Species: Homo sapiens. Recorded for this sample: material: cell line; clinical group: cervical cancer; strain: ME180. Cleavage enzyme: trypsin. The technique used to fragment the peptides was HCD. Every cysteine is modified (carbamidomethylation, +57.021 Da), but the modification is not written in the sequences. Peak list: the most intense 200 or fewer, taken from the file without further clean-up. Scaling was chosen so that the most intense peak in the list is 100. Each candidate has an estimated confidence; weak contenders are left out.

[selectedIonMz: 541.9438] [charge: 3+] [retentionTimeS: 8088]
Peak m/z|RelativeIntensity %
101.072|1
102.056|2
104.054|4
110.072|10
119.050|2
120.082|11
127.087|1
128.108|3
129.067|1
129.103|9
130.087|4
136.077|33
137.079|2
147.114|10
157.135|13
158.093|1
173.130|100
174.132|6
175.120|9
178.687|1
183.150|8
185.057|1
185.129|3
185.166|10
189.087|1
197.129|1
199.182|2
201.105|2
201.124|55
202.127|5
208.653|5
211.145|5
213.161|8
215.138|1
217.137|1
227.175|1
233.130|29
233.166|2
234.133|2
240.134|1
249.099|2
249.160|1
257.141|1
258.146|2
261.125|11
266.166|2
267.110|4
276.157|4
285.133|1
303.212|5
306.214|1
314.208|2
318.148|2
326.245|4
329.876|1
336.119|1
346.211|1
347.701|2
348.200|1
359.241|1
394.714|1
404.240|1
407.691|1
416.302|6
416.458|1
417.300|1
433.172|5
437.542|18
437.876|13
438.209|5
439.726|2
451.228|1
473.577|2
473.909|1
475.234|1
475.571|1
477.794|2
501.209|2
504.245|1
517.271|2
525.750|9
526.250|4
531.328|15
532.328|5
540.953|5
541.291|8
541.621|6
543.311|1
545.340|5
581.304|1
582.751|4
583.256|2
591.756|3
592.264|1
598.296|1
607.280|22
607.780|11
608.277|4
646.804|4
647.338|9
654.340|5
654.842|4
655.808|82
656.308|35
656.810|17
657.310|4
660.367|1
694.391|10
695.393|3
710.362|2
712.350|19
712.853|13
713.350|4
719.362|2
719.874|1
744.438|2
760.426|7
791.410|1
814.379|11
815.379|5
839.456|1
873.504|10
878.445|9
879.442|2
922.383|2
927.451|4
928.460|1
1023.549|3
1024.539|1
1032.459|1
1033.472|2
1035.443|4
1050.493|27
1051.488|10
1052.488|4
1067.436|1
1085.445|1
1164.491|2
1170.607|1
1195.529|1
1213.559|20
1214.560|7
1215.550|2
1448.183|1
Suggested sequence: SILPYGDSMDRIEK (very high, 99%)
Modifications: none | Calculated monoisotopic mass: 1622.7974 Da | Cleavages seen: 10 of 13 | Protein: Collagen alpha-1(XVII) chain (COL17A1, Q9UMD9) | Location: 508-521 | Neutral mass: 1622.810 Da
What each peak is: 147.114 [y1] | 276.157 [y2] | 545.340 [y4] | 660.367 [y5] | 791.410 [y6] | 878.445 [y7] | 439.726 [y7^2+] | 1050.493 [y9] | 525.750 [y9^2+] | 1213.559 [y10] | 607.280 [y10^2+] | 655.808 [y11^2+] | 437.542 [y11^3+] | 712.350 [y12^2+] | 475.234 [y12^3+] | 201.124 [b2] | 314.208 [b3] | 129.103 [y1-H2O] | 130.087 [y1-NH3] | 258.146 [y2-H2O] | 1033.472 [y9-NH3] | 646.804 [y11-H2O^2+] | 173.130 [a2] | 183.150 [internal LP-CO] | 199.182 [internal IL-CO] | 211.145 [internal LP] | 227.175 [internal IL] | 233.130 [internal PY-CO] | 261.125 [internal PY] | 318.148 [internal PYG] | 336.119 [internal YGD] | 433.172 [internal PYGD] | 102.056 [imm(E)] | 104.054 [imm(M)] | 136.077 [imm(Y)] | 137.079 [imm(Y) isotope] | 174.132 [a2 isotope] | 202.127 [b2 isotope] | 234.133 [internal PY-CO isotope] | 437.876 [y11^3+ isotope] | 438.209 [y11^3+ 2nd isotope] | 475.571 [y12^3+ isotope] | 526.250 [y9^2+ isotope] | 607.780 [y10^2+ isotope] | 608.277 [y10^2+ 2nd isotope] | 656.308 [y11^2+ isotope] | 656.810 [y11^2+ 2nd isotope] | 657.310 [y11^2+ 3rd isotope] | 712.853 [y12^2+ isotope] | 713.350 [y12^2+ 2nd isotope] | 879.442 [y7 isotope] | 1051.488 [y9 isotope] | 1052.488 [y9 2nd isotope] | 1214.560 [y10 isotope]